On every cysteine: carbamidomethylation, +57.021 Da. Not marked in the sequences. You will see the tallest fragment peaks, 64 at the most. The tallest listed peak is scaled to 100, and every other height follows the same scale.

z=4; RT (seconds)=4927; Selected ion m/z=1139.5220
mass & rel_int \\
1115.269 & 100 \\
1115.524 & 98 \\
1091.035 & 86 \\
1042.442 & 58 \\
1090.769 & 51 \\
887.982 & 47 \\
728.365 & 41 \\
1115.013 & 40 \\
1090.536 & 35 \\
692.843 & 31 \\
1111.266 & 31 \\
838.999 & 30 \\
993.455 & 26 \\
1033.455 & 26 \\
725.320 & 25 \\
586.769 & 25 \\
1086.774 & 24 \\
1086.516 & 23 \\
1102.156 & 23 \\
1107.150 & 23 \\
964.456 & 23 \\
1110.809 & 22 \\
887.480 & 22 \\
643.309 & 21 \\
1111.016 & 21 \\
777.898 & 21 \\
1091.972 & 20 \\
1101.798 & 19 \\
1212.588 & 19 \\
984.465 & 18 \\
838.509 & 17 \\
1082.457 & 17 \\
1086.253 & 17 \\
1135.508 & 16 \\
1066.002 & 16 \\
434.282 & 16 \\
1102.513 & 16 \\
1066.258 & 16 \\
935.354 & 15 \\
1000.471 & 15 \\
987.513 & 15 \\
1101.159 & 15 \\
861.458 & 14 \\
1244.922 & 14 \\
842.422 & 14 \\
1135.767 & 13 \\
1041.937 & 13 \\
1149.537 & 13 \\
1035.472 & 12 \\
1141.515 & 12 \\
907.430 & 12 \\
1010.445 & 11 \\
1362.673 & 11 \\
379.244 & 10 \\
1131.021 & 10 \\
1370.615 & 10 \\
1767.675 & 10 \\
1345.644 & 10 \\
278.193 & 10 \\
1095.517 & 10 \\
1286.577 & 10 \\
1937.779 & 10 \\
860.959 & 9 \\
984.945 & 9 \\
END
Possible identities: {"VPNDGQNPGPEEEK(+4.03)LDES(+79.97)MER(+6.02)PES(+79.97)PK(+4.03)EFLDLDNHNAATK(+4.03)": "60%"}
Assigned peaks: b7 = 725.320; y15(2+) = 860.959; y15(2+) isotope = 861.458; y9 = 987.513; y17-NH3(2+) = 1000.471; parent-H3PO4(4+) = 1115.013; parent-H3PO4(4+) isotope = 1115.269; parent-H3PO4(4+) 2nd isotope = 1115.524

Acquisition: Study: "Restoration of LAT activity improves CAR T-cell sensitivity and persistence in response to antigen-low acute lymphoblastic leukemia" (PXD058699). Derived from Homo sapiens. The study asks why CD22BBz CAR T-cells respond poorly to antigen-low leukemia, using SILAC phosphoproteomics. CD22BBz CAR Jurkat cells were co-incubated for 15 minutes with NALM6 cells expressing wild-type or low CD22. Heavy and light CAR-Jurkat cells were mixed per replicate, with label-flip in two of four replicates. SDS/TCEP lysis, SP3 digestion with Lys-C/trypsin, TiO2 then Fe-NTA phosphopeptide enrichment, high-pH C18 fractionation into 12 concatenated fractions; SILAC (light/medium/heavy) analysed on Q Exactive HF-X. Sample conditions: strain: Jurkat (CD22BBz CAR clone) co-incubated with NALM6; material: cells; time: 15 min co-incubation; extract: phosphopeptides (TiO2 and Fe-NTA enrichment); fraction: high pH fraction 11. Digestion: trypsin. Fragmentation: HCD; instrument: Q Exactive HF-X.